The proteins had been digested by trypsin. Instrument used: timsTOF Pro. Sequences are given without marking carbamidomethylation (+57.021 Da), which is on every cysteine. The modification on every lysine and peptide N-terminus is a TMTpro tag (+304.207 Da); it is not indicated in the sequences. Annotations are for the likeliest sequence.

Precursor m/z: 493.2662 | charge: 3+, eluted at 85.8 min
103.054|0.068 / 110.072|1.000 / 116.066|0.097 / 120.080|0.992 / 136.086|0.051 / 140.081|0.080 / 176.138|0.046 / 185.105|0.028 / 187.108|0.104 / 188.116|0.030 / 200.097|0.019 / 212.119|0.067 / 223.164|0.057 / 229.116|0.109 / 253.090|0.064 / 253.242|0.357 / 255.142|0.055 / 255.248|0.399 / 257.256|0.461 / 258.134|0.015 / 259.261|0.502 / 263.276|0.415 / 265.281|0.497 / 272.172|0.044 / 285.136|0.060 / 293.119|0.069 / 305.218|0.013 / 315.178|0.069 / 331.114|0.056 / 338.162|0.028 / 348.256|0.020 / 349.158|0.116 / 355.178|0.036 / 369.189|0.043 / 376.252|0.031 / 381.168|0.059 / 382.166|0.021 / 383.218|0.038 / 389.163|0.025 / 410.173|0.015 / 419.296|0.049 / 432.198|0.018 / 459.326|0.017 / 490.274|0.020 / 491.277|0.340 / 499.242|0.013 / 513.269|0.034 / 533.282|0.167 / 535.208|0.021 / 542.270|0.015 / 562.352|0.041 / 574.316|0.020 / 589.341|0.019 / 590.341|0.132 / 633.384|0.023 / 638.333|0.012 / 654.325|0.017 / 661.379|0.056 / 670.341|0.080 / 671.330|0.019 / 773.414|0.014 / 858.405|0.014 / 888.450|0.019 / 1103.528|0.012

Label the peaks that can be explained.
imm(H) (110.072), imm(F) (120.080), y2-NH3 (255.142), y2 (272.172), internal-FH (285.136), a1 (348.256), y3-NH3 (369.189), b1 (376.252), b2 (491.277), y4 (533.282), a3 (562.352), b3 (590.341), a4 (633.384), b4 (661.379), y5 (670.341), y7 (888.450)

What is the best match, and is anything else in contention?
  ADVAFHFNPR: near certain, 99%

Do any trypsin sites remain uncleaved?
Count: 0.